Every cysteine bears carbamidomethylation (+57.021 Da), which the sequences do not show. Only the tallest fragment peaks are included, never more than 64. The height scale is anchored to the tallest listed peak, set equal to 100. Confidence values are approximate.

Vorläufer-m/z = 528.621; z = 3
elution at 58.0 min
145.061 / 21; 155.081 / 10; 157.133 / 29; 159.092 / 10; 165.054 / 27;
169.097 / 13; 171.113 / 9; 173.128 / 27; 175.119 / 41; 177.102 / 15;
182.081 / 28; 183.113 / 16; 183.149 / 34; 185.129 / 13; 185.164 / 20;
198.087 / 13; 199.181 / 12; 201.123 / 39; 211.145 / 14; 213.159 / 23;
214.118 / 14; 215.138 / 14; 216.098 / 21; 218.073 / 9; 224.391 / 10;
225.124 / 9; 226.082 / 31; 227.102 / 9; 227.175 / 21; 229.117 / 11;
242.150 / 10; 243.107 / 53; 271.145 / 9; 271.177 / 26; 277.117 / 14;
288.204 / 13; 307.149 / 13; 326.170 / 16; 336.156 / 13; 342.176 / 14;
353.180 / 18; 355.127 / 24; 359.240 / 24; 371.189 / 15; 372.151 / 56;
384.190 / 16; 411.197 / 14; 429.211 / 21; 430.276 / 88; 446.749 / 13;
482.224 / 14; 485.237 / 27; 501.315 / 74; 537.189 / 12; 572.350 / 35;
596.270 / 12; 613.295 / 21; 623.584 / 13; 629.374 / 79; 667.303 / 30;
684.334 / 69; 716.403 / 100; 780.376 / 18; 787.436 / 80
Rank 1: NQELQALASGAAAAIR
Chance of being right: 0.99
Monoisotopic mass: 1582.8427 Da; Explained intensity: 62%; Protein: Metallocarboxypeptidase A (MMYC01_204232, A0A175W8T9); Location: 330-345; Precursor neutral mass: 1582.841 Da
Fragment ions: 145.061 internal SG, 157.133 internal AL-CO, 175.119 y1, 185.129 internal AL, 198.087 internal ASG-H2O, 214.118 internal AAA, 216.098 internal ASG, 226.082 b2-NH3, 242.150 internal LQ, 243.107 b2, 271.177 y2-NH3, 288.204 y2, 355.127 b3-NH3, 359.240 y3, 372.151 b3, 430.276 y4, 485.237 b4, 501.315 y5, 572.350 y6, 596.270 b5-NH3, 613.295 b5, 629.374 y7, 667.303 b6-NH3, 684.334 b6, 716.403 y8, 787.436 y9

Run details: The sample is from Madurella mycetomatis. Peptides were produced with trypsin as the protease. Measured on Q Exactive (HCD).